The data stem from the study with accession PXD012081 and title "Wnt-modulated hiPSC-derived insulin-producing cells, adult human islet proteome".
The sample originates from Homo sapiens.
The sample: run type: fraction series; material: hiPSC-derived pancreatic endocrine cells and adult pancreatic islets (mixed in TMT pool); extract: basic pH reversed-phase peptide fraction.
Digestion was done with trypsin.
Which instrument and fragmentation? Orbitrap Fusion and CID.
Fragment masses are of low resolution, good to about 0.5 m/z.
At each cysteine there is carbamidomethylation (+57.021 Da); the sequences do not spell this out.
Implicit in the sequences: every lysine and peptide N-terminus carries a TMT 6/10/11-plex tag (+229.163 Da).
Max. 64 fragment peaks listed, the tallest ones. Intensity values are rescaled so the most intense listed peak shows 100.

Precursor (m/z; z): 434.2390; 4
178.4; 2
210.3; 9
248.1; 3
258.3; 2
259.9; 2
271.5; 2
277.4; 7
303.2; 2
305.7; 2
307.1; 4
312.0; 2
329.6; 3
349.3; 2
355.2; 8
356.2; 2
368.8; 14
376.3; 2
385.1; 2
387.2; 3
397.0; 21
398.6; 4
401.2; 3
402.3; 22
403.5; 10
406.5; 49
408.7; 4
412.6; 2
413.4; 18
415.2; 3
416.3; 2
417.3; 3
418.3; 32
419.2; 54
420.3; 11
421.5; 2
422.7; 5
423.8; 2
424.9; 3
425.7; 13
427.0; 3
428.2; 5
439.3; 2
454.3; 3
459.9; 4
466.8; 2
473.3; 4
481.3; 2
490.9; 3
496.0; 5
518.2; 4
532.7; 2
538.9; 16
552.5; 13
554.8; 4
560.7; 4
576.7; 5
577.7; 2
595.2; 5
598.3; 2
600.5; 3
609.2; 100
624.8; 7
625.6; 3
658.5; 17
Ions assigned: 419.2 y3, 210.3 y3++, 518.2 y4, 552.5 b7++, 368.8 b7+++, 609.2 b8++, 406.5 b8+++, 658.5 b9++, 402.3 y3-NH3, 420.3 y3 isotope
Proposed peptide: RRDEM[Oxidation]LGLVPM[Oxidation]R
How sure: fairly high
Not ruled out: -
Formula: C69[13C]4H129N22[15N]O21S2
Precursor error: -0.6 ppm
Share of listed intensity explained: 53%
Bond coverage: 3 of 11
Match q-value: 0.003
Protein's organism: Homo sapiens
Precursor neutral mass: 1732.927 Da
Residues the ladder does not order: R1-G7, P10-R12